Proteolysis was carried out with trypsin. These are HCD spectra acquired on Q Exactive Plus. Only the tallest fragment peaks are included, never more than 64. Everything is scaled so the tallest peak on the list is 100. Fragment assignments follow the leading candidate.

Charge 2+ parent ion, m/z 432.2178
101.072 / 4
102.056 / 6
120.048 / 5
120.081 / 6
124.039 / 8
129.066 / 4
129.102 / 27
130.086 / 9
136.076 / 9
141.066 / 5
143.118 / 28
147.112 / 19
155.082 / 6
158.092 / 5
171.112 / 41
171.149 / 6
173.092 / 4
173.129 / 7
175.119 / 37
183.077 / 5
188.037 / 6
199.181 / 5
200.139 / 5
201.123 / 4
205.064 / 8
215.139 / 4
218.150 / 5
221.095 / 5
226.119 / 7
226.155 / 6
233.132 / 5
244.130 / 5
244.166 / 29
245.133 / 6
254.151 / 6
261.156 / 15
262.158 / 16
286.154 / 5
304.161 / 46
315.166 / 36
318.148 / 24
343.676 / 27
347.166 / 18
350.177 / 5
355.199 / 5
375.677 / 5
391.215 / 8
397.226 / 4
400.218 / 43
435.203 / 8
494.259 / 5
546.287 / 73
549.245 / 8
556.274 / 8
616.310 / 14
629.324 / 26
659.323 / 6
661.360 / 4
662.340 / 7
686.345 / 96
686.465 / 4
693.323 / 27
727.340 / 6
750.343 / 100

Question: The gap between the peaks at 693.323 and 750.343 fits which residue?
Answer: The match is glycine (G): gap 57.020, residue mass 57.021.

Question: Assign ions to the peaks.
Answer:
175.119  y1 +R
304.161  y2 +E
546.287  y4 +LE
693.323  y5 +M[+15.9949]
347.166  y5^2+
750.343  y6 +G
375.677  y6^2+
171.112  b2 +LG
318.148  b3 +M[+15.9949]
158.092  y1-NH3
286.154  y2-H2O
629.324  y5-CH4SO
315.166  y5-CH4SO^2+
686.345  y6-CH4SO
343.676  y6-CH4SO^2+
254.151  b3-CH4SO
143.118  a2
400.218  precursor-CH4SO^2+
205.064  int(GM[+15.9949])
102.056  imm(E)

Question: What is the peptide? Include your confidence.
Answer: LGM[+15.9949]LEER (prob. 0.99)

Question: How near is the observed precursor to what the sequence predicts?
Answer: The error is -0.9 ppm relative to the theoretical m/z of 432.2182.

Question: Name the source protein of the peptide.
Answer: 3-hydroxyisobutyryl-CoA hydrolase (AXG93_3017s1090, A0A176WGY0), residues 216 to 222.

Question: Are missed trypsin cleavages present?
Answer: No site was missed.

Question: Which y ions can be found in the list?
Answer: y1, y2, y4, y5 and y6.